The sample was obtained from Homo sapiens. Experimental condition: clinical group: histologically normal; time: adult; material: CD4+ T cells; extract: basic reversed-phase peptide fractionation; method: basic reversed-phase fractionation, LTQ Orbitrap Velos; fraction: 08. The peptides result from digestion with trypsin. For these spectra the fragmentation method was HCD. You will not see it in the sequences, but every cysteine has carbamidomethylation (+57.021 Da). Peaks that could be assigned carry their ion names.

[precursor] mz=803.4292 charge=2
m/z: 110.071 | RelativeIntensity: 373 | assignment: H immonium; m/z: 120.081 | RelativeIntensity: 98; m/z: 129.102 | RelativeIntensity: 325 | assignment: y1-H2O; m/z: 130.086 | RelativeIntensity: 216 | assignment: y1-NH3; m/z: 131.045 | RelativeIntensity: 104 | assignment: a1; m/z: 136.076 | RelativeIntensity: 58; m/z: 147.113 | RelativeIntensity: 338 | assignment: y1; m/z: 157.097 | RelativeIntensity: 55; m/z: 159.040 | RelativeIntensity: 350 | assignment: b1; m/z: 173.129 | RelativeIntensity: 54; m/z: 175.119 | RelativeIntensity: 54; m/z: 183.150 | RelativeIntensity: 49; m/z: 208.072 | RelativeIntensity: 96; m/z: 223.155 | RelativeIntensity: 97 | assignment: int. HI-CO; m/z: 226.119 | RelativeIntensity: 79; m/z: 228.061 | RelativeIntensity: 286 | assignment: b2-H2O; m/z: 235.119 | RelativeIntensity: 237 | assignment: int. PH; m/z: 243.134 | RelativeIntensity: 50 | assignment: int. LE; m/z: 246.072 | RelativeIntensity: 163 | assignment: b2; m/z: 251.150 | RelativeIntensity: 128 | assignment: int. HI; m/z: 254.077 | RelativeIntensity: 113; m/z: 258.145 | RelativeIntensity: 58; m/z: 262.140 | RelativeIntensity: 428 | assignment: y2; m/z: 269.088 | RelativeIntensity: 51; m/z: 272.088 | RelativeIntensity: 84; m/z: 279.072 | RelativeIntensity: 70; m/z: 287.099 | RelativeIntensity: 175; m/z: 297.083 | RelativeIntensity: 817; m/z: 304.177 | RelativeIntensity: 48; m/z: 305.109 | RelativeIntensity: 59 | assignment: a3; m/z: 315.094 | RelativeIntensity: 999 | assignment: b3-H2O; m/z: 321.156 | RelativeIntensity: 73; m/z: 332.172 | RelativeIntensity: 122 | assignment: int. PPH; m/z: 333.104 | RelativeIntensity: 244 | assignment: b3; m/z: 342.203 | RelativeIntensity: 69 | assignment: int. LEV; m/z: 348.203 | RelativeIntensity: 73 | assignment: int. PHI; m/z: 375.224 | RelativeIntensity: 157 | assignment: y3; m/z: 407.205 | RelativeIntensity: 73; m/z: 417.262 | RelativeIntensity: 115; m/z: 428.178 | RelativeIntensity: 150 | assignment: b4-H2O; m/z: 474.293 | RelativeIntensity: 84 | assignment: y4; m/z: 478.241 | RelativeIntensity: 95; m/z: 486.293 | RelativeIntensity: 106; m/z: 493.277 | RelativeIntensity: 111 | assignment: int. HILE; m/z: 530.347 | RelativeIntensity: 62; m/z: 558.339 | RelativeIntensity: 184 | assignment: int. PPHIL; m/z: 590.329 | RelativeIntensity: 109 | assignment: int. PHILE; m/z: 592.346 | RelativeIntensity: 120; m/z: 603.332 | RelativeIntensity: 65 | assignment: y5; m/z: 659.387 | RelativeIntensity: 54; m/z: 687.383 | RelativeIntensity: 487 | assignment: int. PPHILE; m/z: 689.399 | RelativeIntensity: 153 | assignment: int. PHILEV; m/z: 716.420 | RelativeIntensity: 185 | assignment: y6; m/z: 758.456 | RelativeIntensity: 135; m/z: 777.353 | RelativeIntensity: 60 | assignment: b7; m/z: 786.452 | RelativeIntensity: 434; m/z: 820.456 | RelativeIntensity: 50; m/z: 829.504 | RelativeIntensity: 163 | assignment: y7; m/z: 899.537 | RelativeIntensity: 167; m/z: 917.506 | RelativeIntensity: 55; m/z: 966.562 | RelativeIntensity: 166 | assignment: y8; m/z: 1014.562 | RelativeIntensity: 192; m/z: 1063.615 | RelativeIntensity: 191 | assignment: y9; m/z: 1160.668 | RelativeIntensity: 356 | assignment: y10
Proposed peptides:
1. [Carbamyl]-DSSLPPHILEVIDK - 99%
Modifications: carbamylation on the N-terminus
Formula: C71H116N18O24
Calculated mass: 1604.8410 Da
Share of listed intensity explained: 66%
Backbone bonds with an ion: 13 of 13
From protein: Probable ATP-dependent RNA helicase DDX23 (DDX23, Q9BUQ8)
Protein's organism: Homo sapiens